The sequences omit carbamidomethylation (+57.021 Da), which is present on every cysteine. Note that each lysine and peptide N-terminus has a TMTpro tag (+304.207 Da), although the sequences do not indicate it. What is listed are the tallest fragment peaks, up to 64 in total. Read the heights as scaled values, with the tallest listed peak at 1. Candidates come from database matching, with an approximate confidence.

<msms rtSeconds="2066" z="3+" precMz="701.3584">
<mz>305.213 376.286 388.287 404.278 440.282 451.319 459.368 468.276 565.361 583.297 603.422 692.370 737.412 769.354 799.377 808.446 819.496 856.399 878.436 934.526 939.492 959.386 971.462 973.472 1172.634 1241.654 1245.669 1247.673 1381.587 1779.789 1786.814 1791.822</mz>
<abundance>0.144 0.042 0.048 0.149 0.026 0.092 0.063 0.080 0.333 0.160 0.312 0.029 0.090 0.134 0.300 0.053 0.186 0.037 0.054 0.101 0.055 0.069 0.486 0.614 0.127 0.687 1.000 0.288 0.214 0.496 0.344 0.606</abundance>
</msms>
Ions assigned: whole tag = 305.213, a1 = 376.286, b1 = 404.278, y1 = 451.319, y2 = 565.361, b3 = 692.370, y4 = 737.412, b11 2+ = 769.354, y5 = 808.446, b5 = 878.436, y6 = 939.492
Candidate: VCQGEREMAGDNK - probable, 90%
Calculated mass: 2101.0542 Da; Explained intensity: 16%; Bond coverage: 8 of 12; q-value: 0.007; Species: Homo sapiens

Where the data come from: Taxon: Homo sapiens. Sample details: run type: fraction series; extract: whole proteome (no phospho-enrichment); tmt channels: vehicle (DMSO) or ALK inhibitor (AL1), monoculture or coculture with fibroblasts, 4 replicates each; fraction: 10. Cleaved with trypsin. The instrument used was Q Exactive.